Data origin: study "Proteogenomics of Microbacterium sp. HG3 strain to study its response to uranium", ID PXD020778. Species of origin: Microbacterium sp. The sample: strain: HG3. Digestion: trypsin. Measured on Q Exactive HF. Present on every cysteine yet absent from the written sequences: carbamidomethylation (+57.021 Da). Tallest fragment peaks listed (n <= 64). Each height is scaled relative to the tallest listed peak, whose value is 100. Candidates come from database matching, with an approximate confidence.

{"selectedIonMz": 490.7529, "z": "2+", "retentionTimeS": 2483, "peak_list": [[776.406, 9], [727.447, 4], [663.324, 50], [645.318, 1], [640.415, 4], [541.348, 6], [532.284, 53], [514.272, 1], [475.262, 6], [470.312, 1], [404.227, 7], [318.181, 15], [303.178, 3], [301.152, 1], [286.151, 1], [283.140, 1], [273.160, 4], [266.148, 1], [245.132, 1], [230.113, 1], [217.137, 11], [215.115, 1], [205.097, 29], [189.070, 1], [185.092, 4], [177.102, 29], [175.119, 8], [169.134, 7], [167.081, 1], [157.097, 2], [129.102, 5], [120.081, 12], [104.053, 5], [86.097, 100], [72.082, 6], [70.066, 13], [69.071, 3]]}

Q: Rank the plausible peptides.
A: {"GFIMGATAGR": "very high, 99%"}

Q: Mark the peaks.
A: 86.097 -> imm. L/I; 104.053 -> imm. M; 120.081 -> imm. F; 175.119 -> y1; 177.102 -> a2; 189.070 -> int MG; 205.097 -> b2; 215.115 -> y2-NH3; 217.137 -> int IM-CO; 230.113 -> int GAT; 245.132 -> int IM; 286.151 -> y3-NH3; 301.152 -> int GATA; 303.178 -> y3; 318.181 -> b3; 404.227 -> y4; 475.262 -> y5; 514.272 -> y6-H2O; 532.284 -> y6; 645.318 -> y7-H2O; 663.324 -> y7; 776.406 -> y8

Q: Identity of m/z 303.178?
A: The ion y3 gives the peak at m/z 303.178; it corresponds to the last 3 residues (AGR), charge 1+.

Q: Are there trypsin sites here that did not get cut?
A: No.